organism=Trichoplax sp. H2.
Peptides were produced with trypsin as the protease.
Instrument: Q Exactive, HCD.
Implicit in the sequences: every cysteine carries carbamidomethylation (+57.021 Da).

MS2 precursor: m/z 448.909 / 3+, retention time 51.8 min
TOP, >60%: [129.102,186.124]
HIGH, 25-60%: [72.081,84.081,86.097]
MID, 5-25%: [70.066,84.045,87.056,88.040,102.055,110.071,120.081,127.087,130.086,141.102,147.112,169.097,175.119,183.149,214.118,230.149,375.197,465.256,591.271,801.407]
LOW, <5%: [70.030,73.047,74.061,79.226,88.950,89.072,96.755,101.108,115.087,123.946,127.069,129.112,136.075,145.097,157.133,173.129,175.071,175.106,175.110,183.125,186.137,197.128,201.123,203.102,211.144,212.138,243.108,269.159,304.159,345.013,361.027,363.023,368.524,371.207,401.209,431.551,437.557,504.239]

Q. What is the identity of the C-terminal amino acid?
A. Residue: arginine (R).

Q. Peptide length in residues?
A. 12 residues in total.

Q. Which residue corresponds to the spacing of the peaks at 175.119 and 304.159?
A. Gap 129.040: glutamate (E), residue mass 129.043.

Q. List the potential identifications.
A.
  NVTTKPISEAER 0.99

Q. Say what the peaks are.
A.
- 70.066: imm P
- 72.081: imm V
- 74.061: imm T
- 84.045: imm E-H2O
- 84.081: imm K-NH3
- 86.097: imm L/I
- 87.056: a1
- 101.108: imm K
- 102.055: imm E
- 129.112: imm R
- 173.129: internal VT-CO
- 175.106: internal TT-CO
- 175.119: y1
- 183.149: internal PI-CO
- 186.124: a2
- 201.123: internal VT
- 203.102: internal TT
- 211.144: internal PI
- 212.138: internal TK-H2O
- 214.118: b2
- 230.149: internal TK
- 304.159: y2
- 375.197: y3
- 401.209: y7(2+)
- 465.256: y8(2+)
- 504.239: y4
- 591.271: y5
- 801.407: y7

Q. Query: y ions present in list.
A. y1, y2, y3, y4, y5, y7 and y8.

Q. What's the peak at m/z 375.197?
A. The peak at m/z 375.197 is assigned to y3, which represents the last 3 residues (AER), charge 1+.

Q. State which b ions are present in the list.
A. b2.

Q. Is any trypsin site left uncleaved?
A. The peptide contains none.